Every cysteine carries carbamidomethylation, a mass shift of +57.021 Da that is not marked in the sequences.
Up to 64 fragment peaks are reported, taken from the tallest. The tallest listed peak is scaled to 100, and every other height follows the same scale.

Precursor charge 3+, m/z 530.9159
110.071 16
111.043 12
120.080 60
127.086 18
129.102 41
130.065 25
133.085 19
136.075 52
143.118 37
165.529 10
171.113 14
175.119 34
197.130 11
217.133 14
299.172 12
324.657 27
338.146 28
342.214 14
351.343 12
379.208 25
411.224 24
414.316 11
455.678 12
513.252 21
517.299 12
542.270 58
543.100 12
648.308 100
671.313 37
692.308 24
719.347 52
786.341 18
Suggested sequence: EHAPWALDEYGFR 0.99
Elemental formula: C74H99N19O21
Monoisotopic mass: 1589.7263 Da
Backbone bonds with an ion: 7 of 12
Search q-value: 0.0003
From protein: 3-isopropylmalate dehydratase small subunit (leuD, Q9HZA4)
Residues whose order the peaks leave open: E1-A3, P4-A6, G11-F12
Assignments:
m/z 110.071: imm. H
m/z 120.080: imm. F
m/z 136.075: imm. Y
m/z 175.119: y1
m/z 338.146: b3
m/z 379.208: y3
m/z 542.270: y4
m/z 671.313: y5
m/z 692.308: b6
m/z 786.341: y6

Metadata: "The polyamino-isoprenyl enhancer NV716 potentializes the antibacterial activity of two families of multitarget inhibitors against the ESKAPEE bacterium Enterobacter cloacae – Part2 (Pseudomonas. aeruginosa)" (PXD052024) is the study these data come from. This one is from Pseudomonas aeruginosa BWHPSA046. Digestion was done with trypsin. Which instrument? Q Exactive Plus. Fragment peaks have been charge-reduced to 1+ wherever their charge could be determined.